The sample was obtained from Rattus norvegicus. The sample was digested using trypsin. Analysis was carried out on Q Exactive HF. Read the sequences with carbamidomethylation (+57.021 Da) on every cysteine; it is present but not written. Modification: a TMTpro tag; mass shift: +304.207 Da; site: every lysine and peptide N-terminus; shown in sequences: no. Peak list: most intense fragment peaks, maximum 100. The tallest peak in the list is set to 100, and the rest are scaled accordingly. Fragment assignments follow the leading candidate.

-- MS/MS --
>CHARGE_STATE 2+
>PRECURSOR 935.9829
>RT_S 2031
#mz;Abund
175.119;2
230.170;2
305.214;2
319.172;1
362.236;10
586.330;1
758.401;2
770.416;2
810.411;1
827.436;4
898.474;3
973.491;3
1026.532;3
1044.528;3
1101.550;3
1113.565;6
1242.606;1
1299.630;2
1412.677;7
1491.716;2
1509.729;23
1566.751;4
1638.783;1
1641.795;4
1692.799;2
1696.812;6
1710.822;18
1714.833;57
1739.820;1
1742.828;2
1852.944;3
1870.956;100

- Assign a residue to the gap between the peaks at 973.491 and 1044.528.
  Here the gap is 71.037, a match for alanine (A) with its residue mass of 71.037.

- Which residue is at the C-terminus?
  R = arginine.

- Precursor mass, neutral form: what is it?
  By the relation M = (m/z − 1.00728) × 2, M is 1869.951 Da.

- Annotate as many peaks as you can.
  175.12: y1
305.21: intact tag
319.17: y3
362.24: b1
586.33: y6
758.40: b5
770.42: y8
810.41: y9-NH3
827.44: y9
898.47: y10
973.49: b8
1026.53: y12
1044.53: b9
1101.55: b10
1113.57: y13
1242.61: y14
1299.63: y15
1412.68: y16
1491.72: y17-H2O
1509.73: y17
1870.96: precursor

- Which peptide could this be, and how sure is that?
  GPP(+15.99)GESGAAGPSGPIGSR
Assignment confidence: 0.90
Not ruled out: nothing close

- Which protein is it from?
  Collagen type I alpha 2 chain (Col1a2, A0ABK0LNC6), residues 600 to 617.